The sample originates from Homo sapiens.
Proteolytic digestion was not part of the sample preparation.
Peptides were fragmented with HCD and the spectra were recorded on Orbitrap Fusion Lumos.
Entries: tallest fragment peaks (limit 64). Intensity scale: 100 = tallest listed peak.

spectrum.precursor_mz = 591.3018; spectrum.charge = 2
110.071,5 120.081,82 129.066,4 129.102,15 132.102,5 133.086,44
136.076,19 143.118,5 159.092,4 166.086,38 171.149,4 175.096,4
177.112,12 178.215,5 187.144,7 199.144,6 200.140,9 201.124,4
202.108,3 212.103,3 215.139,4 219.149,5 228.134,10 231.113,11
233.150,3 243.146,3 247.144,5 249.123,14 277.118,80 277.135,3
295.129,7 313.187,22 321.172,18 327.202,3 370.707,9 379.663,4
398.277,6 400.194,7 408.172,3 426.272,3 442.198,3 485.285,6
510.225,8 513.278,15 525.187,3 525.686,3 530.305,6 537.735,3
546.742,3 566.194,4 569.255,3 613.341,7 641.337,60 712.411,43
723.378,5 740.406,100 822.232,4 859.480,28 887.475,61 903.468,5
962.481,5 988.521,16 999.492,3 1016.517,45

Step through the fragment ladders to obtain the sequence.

With a charge of 2+, the precursor at m/z 591.3018 amounts to 1180.589 Da as a neutral molecule.

From the C-terminus, the y series, with water plus one proton (19.018) as its origin:
y1 166.086: +147.068 = F
y2 295.129: +129.043 = E
y3 442.198: +147.069 = F
From the last y ion up to MH+: 739.40 = a gap that this step does not resolve

Starting from a proton (1.007), the b series reads from the N-terminus:
b ion 400.194: +399.187 = a gap that this step does not resolve
b ion 513.278: +113.084 = L/I
b ion 641.337: +128.059 = Q
b ion 740.406: +99.069 = V
b ion 887.475: +147.069 = F
b ion 1016.517: +129.042 = E
Subtracting water and the last b ion from MH+: 147.07 = F

Together the steps give [399.187 Da]LQVFEF, with each open stretch written as its mass. Read L as L or I.

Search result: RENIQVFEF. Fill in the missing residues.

399.187 = REN (calculated 399.187)
Peptide mass: 1180.588 Da (calculated).

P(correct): 99%
Fragment assignments: 740.406 b_6, 120.081 imm(F), 277.118 y_2-H2O, 887.475 b_7, 641.337 b_5, 1016.517 b_8, 712.411 a_6, 166.086 y_1, 859.480 a_7, 321.172 b_5^2+, 988.521 a_8, 513.278 b_4, 228.134 internal NI, 200.140 internal NI-CO, 370.707 b_6^2+, 613.341 a_5, 295.129 y_2, 400.194 b_3, 485.285 a_4, 219.149 internal VF-CO, 247.144 internal VF, 723.378 b_6-NH3, 999.492 b_8-NH3, 442.198 y_3